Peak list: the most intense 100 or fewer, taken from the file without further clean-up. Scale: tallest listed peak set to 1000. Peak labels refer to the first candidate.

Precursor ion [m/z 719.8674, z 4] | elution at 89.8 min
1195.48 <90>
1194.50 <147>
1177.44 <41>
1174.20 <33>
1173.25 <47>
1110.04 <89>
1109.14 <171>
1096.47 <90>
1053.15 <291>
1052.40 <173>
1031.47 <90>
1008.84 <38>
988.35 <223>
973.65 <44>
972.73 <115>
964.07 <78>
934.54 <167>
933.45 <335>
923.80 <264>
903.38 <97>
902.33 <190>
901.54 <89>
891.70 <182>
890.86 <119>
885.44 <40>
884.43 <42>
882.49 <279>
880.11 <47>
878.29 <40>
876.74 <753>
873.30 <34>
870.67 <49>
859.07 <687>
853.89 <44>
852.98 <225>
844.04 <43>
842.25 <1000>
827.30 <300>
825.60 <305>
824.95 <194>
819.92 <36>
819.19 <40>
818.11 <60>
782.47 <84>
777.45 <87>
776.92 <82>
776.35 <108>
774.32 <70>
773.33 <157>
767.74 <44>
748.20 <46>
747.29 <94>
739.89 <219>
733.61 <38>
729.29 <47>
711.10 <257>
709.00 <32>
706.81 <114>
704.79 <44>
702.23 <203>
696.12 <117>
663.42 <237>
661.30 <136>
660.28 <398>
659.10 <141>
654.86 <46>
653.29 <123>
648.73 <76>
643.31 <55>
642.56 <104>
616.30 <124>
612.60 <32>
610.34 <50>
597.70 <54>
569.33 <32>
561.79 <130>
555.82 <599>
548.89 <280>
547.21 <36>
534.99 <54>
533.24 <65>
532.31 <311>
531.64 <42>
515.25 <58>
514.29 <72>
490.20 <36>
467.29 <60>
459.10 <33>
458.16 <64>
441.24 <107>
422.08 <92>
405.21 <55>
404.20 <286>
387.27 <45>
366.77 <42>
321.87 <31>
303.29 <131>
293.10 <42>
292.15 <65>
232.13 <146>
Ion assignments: 232.13 is y(2), 303.29 is y(3) or a(1), 404.20 is y(4), 405.21 is y(4) isotope, 532.31 is y(5), 533.24 is y(5) isotope, 597.70 is y(10)++, 660.28 is y(6) or b(4), 729.29 is b(5)-H2O, 747.29 is b(5), 748.20 is b(5) isotope, 773.33 is y(7), 774.32 is y(7) isotope, 776.35 is y(11)++, 842.25 is b(10)++, 884.43 is y(8)-H2O, 890.86 is y(13)++, 902.33 is y(8), 903.38 is y(8) isotope, 933.45 is b(6), 934.54 is b(6) isotope, 972.73 is y(14)++, 1031.47 is y(9), 1052.40 is b(13)++, 1096.47 is b(7), 1109.14 is y(16)++ or b(14)++, 1194.50 is y(10), 1195.48 is y(10) isotope
Best hit: [TMT6plex]-TEAESWYQTK[TMT6plex]YEELQQTAGR
Assignment confidence: very strong, 99%
Chemical formula: C121[13C]8H196N30[15N]2O42
Theoretical neutral mass: 2875.4394 Da
Precursor error: +0.4 ppm
Share of listed intensity explained: 35%
Cleavages seen: 11 of 19
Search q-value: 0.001
From protein: Keratin, type II cytoskeletal 5 (KRT5, P13647)
Protein positions: 355-374
Residues whose order the peaks leave open: T1-S5, Q8-T9, L14-Q15, T17-A18, G19-R20

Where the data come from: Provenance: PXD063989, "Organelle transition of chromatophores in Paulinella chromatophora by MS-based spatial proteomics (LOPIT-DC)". The sample under study is from Paulinella chromatophora. Bead-beating lysis, differential centrifugation into 10 fractions plus lysate; protein aggregation capture with trypsin digestion; TMT 11-plex labelling and pooling; 8 peptide fractions by BioSPE PepFrac tips; Orbitrap Fusion Lumos. Sample details: material: cells; channels: 10 differential centrifugation fractions plus whole cell lysate. Proteins were digested with trypsin. MS/MS on Orbitrap Fusion Lumos, fragmentation by CID. Expect fragment mass errors of up to 0.5 m/z.